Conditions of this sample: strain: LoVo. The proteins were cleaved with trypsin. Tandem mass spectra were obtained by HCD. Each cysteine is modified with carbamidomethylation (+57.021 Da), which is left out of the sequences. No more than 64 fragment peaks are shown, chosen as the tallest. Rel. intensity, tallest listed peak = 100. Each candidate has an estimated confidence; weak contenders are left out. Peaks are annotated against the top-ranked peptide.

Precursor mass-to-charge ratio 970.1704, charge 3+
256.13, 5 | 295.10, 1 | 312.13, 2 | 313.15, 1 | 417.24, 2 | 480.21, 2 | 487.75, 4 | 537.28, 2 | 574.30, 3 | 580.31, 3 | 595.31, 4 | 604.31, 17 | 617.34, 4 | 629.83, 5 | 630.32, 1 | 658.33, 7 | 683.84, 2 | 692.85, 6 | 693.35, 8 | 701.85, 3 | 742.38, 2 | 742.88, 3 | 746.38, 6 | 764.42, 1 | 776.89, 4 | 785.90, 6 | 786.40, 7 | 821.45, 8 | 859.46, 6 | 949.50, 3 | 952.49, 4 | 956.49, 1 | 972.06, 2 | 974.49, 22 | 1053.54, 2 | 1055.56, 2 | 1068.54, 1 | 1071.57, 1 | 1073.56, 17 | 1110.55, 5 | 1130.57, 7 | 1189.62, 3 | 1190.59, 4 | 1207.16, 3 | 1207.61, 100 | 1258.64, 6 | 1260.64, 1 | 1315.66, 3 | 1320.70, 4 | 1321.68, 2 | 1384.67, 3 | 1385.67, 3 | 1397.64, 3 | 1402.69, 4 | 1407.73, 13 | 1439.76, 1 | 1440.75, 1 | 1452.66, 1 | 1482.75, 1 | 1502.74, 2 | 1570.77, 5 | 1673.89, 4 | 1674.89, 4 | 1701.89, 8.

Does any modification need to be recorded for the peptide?
No, none to report.

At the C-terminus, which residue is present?
R, that is, arginine.

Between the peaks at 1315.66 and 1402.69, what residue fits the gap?
Measured gap 87.03 versus residue mass 87.03: a match to serine (S).

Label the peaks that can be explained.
{"417.24": "y3 +IER", "580.31": "y4 +Y", "764.42": "y6 +AL", "821.45": "y7 +G", "952.49": "y8 +M", "1053.54": "y9 +T", "1110.55": "y10 +G", "1207.61": "y11 +P", "604.31": "y11^2", "1320.70": "y12 +I", "1407.73": "y13 +S", "617.34": "b5", "746.38": "b6 +E", "859.46": "b7 +L", "974.49": "b8 +D", "487.75": "b8^2", "1073.56": "b9 +V", "537.28": "b9^2", "1130.57": "b10 +G", "1258.64": "b11 +Q", "629.83": "b11^2", "1315.66": "b12 +G", "658.33": "b12^2", "1402.69": "b13 +S", "701.85": "b13^2", "1701.89": "b16 +VSI", "1190.59": "y11-17", "595.31": "y11-18^2", "1384.67": "b13-18", "1385.67": "b13-17", "692.85": "b13-18^2", "742.38": "b14-18^2", "1570.77": "b15-18", "785.90": "b15-18^2", "1673.89": "a16", "256.13": "internal PGT", "693.35": "b13-18^2 isotope", "786.40": "b15-18^2 isotope", "1674.89": "a16 isotope"}

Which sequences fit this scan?
RPTYVELDVGQGSVSIPGTMGALYIER
How sure: 99%